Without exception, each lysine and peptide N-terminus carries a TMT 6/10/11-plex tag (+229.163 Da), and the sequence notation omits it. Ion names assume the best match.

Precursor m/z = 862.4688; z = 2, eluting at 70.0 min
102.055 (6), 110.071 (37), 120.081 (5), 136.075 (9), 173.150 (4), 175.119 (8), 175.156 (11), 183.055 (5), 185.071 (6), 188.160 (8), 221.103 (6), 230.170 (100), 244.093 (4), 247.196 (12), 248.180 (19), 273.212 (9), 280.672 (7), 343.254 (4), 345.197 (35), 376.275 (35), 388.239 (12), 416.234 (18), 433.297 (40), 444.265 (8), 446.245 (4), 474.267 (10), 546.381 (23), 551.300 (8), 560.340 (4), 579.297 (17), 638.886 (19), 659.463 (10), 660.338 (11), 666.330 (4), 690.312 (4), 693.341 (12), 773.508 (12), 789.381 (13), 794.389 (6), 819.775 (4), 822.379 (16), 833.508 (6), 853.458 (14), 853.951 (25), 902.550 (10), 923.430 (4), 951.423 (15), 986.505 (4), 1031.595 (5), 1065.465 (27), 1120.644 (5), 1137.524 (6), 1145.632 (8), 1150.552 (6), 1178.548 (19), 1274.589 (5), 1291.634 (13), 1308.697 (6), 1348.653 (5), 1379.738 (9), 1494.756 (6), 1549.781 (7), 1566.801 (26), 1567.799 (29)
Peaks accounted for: 376.275 (y1) | 433.297 (y2) | 546.381 (y3) | 659.463 (y4) | 773.508 (y5) | 902.550 (y6) | 1031.595 (y7) | 1145.632 (y8) | 1308.697 (y9) | 1379.738 (y10) | 345.197 (b1) | 416.234 (b2) | 579.297 (b3) | 693.341 (b4) | 822.379 (b5) | 951.423 (b6) | 1065.465 (b7) | 1178.548 (b8) | 1291.634 (b9) | 1348.653 (b10) | 388.239 (a2) | 551.300 (a3) | 794.389 (a5) | 923.430 (a6) | 1150.552 (a8) | 853.458 (precursor-H2O^2+) | 853.951 (precursor-NH3^2+) | 244.093 (NE internal) | 102.055 (E immonium) | 136.075 (Y immonium) | 230.170 (whole tag)
Matches:
#1 DAYNEENLLGK | very high, 99%
PTMs: only the fixed ones
Calculated monoisotopic mass: 1722.9194 Da
Precursor error: +2.1 ppm
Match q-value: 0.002
From protein: aspartate--tRNA ligase (PF3D7_0102900, Q8I2B1)

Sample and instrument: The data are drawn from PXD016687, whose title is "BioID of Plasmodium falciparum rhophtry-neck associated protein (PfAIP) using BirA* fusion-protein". Material from Plasmodium falciparum was analysed. Conditions of this sample: material: schizont-infected erythrocytes; genotype: PfAIP-2xFKBP-GFP with mCherry-FRB-BirA* ligase; extract: streptavidin enrichment of biotinylated proteins; method: TMT labelling, nanoLC-MS/MS Q Exactive Plus, positive DDA; mixed samples: rapalog-treated and untreated. Proteins were proteolysed with trypsin.